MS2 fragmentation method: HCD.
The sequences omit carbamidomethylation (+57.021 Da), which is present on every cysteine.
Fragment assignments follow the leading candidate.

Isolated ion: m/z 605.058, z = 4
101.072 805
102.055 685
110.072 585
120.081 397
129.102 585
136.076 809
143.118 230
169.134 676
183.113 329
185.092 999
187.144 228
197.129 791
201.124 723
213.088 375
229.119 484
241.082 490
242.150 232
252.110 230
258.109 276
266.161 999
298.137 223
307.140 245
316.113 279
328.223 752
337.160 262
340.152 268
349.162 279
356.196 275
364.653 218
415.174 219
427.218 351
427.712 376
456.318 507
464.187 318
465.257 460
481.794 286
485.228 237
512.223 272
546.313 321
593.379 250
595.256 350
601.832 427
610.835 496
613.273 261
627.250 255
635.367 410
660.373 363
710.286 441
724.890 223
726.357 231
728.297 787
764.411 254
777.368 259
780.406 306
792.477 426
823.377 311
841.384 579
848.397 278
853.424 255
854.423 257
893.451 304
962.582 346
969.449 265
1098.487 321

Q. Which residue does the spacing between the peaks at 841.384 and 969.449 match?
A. A difference of 128.065 is observed; it matches glutamine (Q), residue mass 128.059.

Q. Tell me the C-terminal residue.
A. It is leucine or isoleucine (L/I).

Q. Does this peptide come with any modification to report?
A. No, there is none to report.

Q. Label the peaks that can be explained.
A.
y3 +PVL 328.223
y4 +K 456.318
y5 +H 593.379
y7 +AQ 792.477
y9 +GL 962.582
y9^2 481.794
y10^2 +E 546.313
y11^2 +E 610.835
y12^2 +V 660.373
y13^2 +E 724.890
b2 +DP 213.088
b5 +GGH 464.187
b6 +Y 627.250
b7 +T 728.297
b7^2 364.653
b8 +L 841.384
b9 +Q 969.449
b9^2 485.228
b10 +E 1098.487
y11-18^2 601.832
y14-17^2 780.406
b7-18 710.286
b8-18 823.377
a2 185.092
internal-PV-28 169.134
internal-PV 197.129
internal-EV-28 201.124
internal-EV 229.119
internal-LQ 242.150
internal-GGH 252.110
internal-QE 258.109
internal-HK 266.161
internal-EEG 316.113
internal-AQH 337.160
internal-PGGH 349.162
internal-GGHY 415.174
internal-AQHK 465.257
internal-PGGHY 512.223
internal-PGGHYT 613.273
Q immonium 101.072
E immonium 102.055
H immonium 110.072
Y immonium 136.076

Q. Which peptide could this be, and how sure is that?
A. DPGGHYTLQEVEEGLAQHKPVL
Confidence: very strong